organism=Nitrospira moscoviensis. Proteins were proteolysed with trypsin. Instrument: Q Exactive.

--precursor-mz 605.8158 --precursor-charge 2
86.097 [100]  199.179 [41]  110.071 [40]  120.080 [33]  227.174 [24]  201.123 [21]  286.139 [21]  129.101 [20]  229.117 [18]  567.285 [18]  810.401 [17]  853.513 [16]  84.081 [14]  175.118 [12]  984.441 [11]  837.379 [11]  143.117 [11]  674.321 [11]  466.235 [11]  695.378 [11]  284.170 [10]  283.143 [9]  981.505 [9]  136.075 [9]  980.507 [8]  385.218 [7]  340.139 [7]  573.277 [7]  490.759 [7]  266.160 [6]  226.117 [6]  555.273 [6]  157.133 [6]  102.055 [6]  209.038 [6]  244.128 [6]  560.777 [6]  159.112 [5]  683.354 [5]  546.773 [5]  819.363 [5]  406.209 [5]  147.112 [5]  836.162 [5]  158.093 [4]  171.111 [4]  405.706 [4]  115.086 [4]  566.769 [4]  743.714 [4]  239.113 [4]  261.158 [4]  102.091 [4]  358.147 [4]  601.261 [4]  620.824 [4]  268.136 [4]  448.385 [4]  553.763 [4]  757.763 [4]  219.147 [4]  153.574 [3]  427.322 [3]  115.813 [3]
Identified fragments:
- y1 +K, 147.112
- y2 +H, 284.170
- y3 +T, 385.218
- y5 +GM, 573.277
- y6 +T, 674.321
- y7 +Y, 837.379
- y8 +F, 984.441
- b2 +IL, 227.174
- b6, 695.378
- y1-H2O, 129.101
- y2-H2O, 266.160
- y5-H2O, 555.273
- y7-H2O, 819.363
- a2, 199.179
- TH internal, 239.113
- LF internal, 261.158
- imm K-NH3, 84.081
- imm L/I, 86.097
- imm H, 110.071
- imm F, 120.080
- imm Y, 136.075
Candidate sequences:
#1 ILFYTGMTHK 99%
PTMs: none | Formula: C57H87N13O14S | Monoisotopic mass: 1209.6216 Da | Precursor mass error: -3.8 ppm | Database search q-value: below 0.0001 | Protein match: Elongation factor G (fusA, A0A0K2G9I2) | Residues whose order the peaks leave open: none